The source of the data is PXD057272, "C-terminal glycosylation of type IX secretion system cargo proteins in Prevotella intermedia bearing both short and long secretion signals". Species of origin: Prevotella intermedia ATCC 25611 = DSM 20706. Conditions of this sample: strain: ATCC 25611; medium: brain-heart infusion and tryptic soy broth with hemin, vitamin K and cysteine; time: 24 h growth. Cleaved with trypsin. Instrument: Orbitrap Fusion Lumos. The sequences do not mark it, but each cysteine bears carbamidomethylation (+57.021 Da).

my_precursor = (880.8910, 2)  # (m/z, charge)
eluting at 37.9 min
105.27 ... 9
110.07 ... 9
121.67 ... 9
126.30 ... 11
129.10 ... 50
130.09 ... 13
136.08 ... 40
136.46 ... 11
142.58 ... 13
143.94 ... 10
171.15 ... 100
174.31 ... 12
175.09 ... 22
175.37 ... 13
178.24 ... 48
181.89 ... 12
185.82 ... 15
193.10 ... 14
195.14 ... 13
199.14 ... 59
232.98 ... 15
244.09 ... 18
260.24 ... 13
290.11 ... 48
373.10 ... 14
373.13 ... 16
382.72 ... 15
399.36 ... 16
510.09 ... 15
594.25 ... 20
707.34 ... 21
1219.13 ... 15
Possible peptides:
1. YSDEVIIMTDDGSMGK, probability 0.60
Observed mass: 1759.767 Da
Ion assignments: 129.10 y1-H2O, 136.08 Imm-Y, 707.34 b6, 594.25 b5, 130.09 y1-NH3